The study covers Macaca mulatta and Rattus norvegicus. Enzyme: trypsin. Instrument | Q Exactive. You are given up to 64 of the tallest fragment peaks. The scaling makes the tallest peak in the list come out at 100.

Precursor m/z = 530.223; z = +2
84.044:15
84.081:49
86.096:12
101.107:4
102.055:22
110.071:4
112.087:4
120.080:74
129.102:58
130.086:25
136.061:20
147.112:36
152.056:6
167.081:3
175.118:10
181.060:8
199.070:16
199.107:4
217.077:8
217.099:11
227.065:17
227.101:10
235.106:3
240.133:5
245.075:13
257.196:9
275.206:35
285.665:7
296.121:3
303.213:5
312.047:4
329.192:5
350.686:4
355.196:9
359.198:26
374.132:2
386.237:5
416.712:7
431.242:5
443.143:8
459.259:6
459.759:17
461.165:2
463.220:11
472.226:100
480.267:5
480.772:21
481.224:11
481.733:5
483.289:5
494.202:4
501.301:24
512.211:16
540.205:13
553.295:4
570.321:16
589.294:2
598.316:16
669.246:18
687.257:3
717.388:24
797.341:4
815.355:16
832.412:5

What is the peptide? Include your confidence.
EDFS[Phospho]PEKK (confidence 0.99)

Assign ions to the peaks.
y1: 147.11
y2: 275.21
y4: 501.30
b2: 245.08
y1-H2O: 129.10
y1-NH3: 130.09
y2-H2O: 257.20
y3-H2O: 386.24
y4-H2O: 483.29
y5-H3PO4: 570.32
y5-H3PO4++: 285.67
y6-H3PO4: 717.39
y6-H3PO4++: 359.20
y7-H3PO4: 832.41
y7-H3PO4++: 416.71
b2-H2O: 227.07
b3-H2O: 374.13
b4-H3PO4: 461.17
b6-H3PO4: 687.26
a1: 102.06
PEK internal: 355.20
E-H2O immonium: 84.04
K-NH3 immonium: 84.08
K immonium: 101.11
F immonium: 120.08

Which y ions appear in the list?
y1, y2 and y4.

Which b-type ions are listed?
b2.

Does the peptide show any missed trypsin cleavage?
1, located after K7.